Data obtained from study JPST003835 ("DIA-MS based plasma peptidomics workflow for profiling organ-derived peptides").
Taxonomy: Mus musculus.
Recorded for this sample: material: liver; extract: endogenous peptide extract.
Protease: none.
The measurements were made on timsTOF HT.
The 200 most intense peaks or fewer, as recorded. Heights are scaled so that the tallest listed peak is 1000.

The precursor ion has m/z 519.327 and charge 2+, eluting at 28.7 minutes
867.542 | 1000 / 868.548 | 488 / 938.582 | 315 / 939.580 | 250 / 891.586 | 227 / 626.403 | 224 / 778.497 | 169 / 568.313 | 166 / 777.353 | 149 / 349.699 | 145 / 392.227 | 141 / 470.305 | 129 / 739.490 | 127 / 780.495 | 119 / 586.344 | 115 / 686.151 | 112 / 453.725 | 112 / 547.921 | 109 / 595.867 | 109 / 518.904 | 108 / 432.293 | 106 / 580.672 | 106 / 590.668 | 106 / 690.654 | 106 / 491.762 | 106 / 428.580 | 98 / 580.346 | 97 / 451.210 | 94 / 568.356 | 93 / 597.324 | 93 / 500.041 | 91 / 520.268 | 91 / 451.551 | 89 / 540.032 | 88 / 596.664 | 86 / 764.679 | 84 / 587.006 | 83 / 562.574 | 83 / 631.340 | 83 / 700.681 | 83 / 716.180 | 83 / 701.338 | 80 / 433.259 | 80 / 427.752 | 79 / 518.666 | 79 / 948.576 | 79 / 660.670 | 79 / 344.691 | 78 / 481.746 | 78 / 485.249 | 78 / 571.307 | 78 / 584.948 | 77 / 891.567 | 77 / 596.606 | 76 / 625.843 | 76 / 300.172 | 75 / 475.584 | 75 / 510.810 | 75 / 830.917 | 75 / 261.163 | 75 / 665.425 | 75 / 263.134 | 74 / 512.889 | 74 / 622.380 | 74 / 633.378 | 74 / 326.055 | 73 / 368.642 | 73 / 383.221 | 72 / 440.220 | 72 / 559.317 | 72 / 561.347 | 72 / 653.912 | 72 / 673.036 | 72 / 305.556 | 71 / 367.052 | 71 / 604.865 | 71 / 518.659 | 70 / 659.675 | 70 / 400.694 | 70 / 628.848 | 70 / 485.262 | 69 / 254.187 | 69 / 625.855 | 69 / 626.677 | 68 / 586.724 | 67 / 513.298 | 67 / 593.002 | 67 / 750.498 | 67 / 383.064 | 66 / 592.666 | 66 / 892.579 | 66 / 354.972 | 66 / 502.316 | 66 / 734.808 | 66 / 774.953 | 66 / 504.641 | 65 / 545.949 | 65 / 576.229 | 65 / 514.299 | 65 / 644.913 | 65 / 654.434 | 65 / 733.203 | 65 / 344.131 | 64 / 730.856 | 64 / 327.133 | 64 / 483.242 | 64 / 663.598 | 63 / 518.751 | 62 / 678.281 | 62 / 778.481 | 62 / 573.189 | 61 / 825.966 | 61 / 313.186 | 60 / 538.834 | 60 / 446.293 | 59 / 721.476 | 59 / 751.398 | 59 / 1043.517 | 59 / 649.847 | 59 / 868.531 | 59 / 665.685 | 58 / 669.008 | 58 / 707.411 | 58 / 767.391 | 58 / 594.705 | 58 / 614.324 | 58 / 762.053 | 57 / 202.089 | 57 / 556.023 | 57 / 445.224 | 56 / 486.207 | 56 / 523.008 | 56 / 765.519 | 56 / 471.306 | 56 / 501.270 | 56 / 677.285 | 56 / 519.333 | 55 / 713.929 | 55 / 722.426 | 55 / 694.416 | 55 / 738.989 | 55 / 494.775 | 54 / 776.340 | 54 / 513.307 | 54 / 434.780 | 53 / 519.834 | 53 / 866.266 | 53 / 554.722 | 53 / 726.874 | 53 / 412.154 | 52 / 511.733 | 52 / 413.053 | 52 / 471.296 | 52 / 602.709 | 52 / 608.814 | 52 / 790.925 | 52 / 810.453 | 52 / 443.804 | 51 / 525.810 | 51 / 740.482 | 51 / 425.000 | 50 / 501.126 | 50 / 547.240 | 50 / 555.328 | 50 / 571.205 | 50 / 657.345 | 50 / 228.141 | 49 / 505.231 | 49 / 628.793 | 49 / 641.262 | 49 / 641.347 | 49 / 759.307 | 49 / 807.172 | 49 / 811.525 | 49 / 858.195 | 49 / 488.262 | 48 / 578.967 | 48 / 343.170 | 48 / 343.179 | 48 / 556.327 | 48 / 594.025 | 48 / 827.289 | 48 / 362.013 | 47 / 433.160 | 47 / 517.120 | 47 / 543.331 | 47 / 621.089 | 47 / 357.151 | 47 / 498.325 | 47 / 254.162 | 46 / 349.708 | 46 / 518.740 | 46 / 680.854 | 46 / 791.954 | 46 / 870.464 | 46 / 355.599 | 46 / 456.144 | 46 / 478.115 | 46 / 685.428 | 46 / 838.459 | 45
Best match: VAGALRPLLQ, 99%
Mods: none; Theoretical neutral mass: 1036.6393 Da; Matched intensity: 22%; Bond coverage: 8 of 9; Protein: Cytochrome b-c1 complex subunit Rieske, mitochondrial (Uqcrfs1, Q9CR68); Protein's organism: Mus musculus; Measured neutral mass: 1036.639 Da; Order taken from the database: G3-A4
Explained peaks:
  470.305 y4
  626.403 y5
  739.490 y6
  867.542 y8
  938.582 y9
  568.356 b6
  665.425 b7
  778.497 b8
  891.586 b9
  446.293 b9 2+
  750.498 a8
  510.810 parent-NH3 2+
  519.333 parent 2+
  471.306 y4 iso1
  519.834 parent 2+ iso1
  868.548 y8 iso1
  939.580 y9 iso1